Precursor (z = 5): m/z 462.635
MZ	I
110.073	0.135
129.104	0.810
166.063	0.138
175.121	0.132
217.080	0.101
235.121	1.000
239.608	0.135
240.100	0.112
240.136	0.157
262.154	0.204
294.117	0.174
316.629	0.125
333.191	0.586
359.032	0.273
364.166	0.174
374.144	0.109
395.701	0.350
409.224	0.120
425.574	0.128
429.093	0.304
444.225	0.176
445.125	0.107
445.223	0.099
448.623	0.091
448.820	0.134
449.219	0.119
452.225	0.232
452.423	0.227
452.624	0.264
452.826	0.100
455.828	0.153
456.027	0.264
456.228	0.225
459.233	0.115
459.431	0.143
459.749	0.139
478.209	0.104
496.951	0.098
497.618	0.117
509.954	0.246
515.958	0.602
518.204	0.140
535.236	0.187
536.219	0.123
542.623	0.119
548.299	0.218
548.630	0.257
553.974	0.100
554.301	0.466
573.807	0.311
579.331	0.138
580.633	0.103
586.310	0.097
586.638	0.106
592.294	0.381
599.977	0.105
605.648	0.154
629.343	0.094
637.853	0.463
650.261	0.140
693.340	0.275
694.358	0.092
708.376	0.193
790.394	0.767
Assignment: PHENGN(deam)NGTIKVEKPTMQASR
Est. probability: 0.45
Runners-up: PHEN(deam)GNNGTIKVEKPTMQASR (0.30); PHENGNN(deam)GTIKVEKPTMQASR (0.25)
Source protein: Ras-related protein Rab-31 (RAB31, Q13636)
Annotated peaks (top candidate):
b(2): 235.121
y(7): 790.394
y(14)+++: 515.958
y(3): 333.191
y(11)++: 637.853
y(5): 592.294
y(7)++: 395.701
y(10)++: 573.807
y(6): 693.340
y(2): 262.154
b(5): 535.236
y(4)-NH3: 444.225
b(3): 364.166
precursor-NH3^5 iso1: 459.431
b(6): 650.261
b(5)-NH3: 518.204
y(8)++: 459.749
Imm-H: 110.073
b(4)++: 239.608
y(1): 175.121
y(11)+++: 425.574
b(6)-H2O++: 316.629
precursor-NH3^5: 459.233
b(7)-NH3++: 374.144
b(4): 478.209
y(15)+++: 553.974
y(13)+++: 496.951
y(11)-NH3++: 629.343

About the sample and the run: The sample material stems from Homo sapiens. The peptide ions were fragmented by HCD.